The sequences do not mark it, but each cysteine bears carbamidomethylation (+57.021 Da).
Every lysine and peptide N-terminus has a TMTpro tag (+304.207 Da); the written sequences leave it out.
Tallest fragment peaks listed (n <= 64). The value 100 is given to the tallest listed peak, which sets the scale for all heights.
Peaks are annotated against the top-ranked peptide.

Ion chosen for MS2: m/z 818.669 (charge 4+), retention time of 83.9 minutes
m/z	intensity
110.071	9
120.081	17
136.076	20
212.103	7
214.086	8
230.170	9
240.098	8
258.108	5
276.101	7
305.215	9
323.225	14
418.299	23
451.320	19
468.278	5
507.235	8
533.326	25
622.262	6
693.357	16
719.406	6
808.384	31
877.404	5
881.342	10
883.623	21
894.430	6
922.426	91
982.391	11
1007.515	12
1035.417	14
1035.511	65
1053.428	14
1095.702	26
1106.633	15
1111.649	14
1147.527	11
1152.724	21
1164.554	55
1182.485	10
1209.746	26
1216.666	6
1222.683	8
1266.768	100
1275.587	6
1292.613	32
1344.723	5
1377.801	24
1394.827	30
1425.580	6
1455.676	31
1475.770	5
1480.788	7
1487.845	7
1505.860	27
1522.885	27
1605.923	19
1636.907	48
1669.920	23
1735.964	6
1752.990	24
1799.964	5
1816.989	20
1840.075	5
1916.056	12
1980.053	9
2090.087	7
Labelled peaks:
mz,ion
451.320,y1+ +K
883.623,y2+ +K
1095.702,y4+ +PD
1152.724,y5+ +G
1209.746,y6+ +G
1266.768,y7+ +G
1394.827,y8+ +Q
1522.885,y9+ +Q
1669.920,y10+ +M[Oxidation]
1816.989,y11+ +F
1980.053,y12+ +Y
418.299,b1+ +I
533.326,b2+ +D
693.357,b3+ +C
808.384,b4+ +D
922.426,b5+ +N
1035.511,b6+ +L
1164.554,b7+ +E
1292.613,b8+ +Q
1455.676,b9+ +Y
1377.801,y8-NH3+
1505.860,y9-NH3+
1605.923,y10-CH4SO+
1752.990,y11-CH4SO+
1799.964,y11-NH3+
1916.056,y12-CH4SO+
2090.087,y13-H2O+
1147.527,b7-NH3+
1275.587,b8-NH3+
894.430,a5+
1007.515,a6+
212.103,internal GGP
240.098,internal EQ-H2O
258.108,internal EQ
276.101,internal M[Oxidation]Q
120.081,Imm-F
136.076,Imm-Y
305.215,cleaved tag
Best candidate: IDCDNLEQYFM[Oxidation]QQGGGPDKK, probability 0.99
Modified residues: oxidation on M11 | Calculated mass: 3270.6471 Da | Intensity explained: 78% | Bonds covered: 18 of 19 | Protein match: ATP-dependent RNA helicase DDX1 (Ddx1, Q641Y8) | Location: 517-536 | Species: Rattus norvegicus | Measured neutral mass: 3270.647 Da

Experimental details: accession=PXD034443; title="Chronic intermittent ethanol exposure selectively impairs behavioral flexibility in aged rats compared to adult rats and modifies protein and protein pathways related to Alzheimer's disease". The sample analysed here came from Rattus norvegicus. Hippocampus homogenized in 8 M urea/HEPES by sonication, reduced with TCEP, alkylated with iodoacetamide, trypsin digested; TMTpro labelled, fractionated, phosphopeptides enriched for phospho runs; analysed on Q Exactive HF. Sample conditions: material: hippocampus; time: young adult (8 weeks old at start); tmt mix: ethanol gavage and water gavage rats; fraction: 1. The peptides result from digestion with trypsin. Spectra from Q Exactive HF.